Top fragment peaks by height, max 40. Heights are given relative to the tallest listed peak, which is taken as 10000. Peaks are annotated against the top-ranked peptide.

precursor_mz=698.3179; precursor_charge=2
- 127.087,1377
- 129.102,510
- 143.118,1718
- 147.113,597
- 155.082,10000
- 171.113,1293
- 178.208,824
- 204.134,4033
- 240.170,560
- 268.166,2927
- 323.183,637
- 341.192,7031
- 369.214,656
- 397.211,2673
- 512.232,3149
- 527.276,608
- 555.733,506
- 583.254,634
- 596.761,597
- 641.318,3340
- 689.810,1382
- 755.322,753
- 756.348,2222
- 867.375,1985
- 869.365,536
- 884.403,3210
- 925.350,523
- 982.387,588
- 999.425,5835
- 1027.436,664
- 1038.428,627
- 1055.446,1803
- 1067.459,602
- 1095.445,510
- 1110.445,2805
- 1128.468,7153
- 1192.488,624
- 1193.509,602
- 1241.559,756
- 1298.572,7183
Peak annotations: a2 127.087, y1-H2O 129.102, internal-GI-CO 143.118, y1 147.113, b2 155.082, internal-GI 171.113, y2 204.134, a3 240.170, b3 268.166, y3-H2O 323.183, y3 341.192, a4 369.214, b4 397.211, b5 512.232, y4 527.276, y9-H2O^2 555.733, b10^2 596.761, y5 641.318, parent-NH3^2 689.810, b7 755.322, y6 756.348, y7-NH3 867.375, b8 869.365, y7 884.403, y8-NH3 982.387, y8 999.425, b9-NH3 1038.428, b9 1055.446, y9-H2O 1110.445, y9 1128.468, b10 1192.488, y10 1241.559, y11 1298.572
Possible identities:
1. PGIEDQDNWHGK, probability 0.99
Elemental formula: C60H86N18O21; Calculated monoisotopic mass: 1394.6215 Da; Bonds covered: 11 of 11; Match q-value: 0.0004; Precursor neutral mass: 1394.621 Da; Termini: one end was not made by the enzyme

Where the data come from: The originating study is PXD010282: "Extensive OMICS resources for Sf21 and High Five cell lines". The study covers Spodoptera frugiperda and Trichoplusia ni. Sample details: strain: High Five; material: cells; extract: tryptic peptides, high pH reversed-phase prefractionated; method: MaxQuant Andromeda peak list, HCD FTMS. Cleavage enzyme: trypsin. Where isotope peaks gave a fragment's charge, it was converted to its singly charged m/z.